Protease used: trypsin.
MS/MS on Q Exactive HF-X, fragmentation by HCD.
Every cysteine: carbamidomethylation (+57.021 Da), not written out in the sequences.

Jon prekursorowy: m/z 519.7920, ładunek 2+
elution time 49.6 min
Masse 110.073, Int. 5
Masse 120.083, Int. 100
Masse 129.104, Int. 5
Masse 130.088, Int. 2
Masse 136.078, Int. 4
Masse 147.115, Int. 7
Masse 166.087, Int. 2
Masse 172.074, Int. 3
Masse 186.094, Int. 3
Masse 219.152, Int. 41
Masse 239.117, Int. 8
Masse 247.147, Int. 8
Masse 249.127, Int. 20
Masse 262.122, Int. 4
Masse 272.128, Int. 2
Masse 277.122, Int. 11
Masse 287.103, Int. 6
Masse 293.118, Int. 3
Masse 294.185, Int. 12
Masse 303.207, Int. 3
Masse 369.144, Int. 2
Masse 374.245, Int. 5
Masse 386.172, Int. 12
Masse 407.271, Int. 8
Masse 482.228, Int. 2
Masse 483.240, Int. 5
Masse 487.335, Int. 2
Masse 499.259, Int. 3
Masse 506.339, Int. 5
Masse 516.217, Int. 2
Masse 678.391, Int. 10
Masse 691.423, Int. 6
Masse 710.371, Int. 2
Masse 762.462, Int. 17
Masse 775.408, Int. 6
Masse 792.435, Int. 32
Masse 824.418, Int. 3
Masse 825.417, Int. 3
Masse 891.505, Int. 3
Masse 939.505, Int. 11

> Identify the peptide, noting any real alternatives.
VFNGDVIFK
Conf.: firm, 99%

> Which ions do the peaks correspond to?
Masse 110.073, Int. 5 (unassigned)
Masse 120.083, Int. 100 (Imm-F)
Masse 129.104, Int. 5 (y1-H2O)
Masse 130.088, Int. 2 (y1-NH3)
Masse 136.078, Int. 4 (unassigned)
Masse 147.115, Int. 7 (y1)
Masse 166.087, Int. 2 (unassigned)
Masse 172.074, Int. 3 (int. NG)
Masse 186.094, Int. 3 (unassigned)
Masse 219.152, Int. 41 (a2)
Masse 239.117, Int. 8 (unassigned)
Masse 247.147, Int. 8 (b2)
Masse 249.127, Int. 20 (unassigned)
Masse 262.122, Int. 4 (int. FN)
Masse 272.128, Int. 2 (int. GDV)
Masse 277.122, Int. 11 (unassigned)
Masse 287.103, Int. 6 (int. NGD)
Masse 293.118, Int. 3 (unassigned)
Masse 294.185, Int. 12 (y2)
Masse 303.207, Int. 3 (unassigned)
Masse 369.144, Int. 2 (unassigned)
Masse 374.245, Int. 5 (unassigned)
Masse 386.172, Int. 12 (int. NGDV)
Masse 407.271, Int. 8 (y3)
Masse 482.228, Int. 2 (unassigned)
Masse 483.240, Int. 5 (unassigned)
Masse 487.335, Int. 2 (unassigned)
Masse 499.259, Int. 3 (unassigned)
Masse 506.339, Int. 5 (y4)
Masse 516.217, Int. 2 (b5-NH3)
Masse 678.391, Int. 10 (y6)
Masse 691.423, Int. 6 (unassigned)
Masse 710.371, Int. 2 (unassigned)
Masse 762.462, Int. 17 (unassigned)
Masse 775.408, Int. 6 (y7-NH3)
Masse 792.435, Int. 32 (y7)
Masse 824.418, Int. 3 (unassigned)
Masse 825.417, Int. 3 (unassigned)
Masse 891.505, Int. 3 (unassigned)
Masse 939.505, Int. 11 (y8)
Probable co-eluting peptide: FEAGFIAGVK [z=2] - b2 277.122, y3 303.207, y4 374.245, y7 691.423, y8 762.462, y9 891.505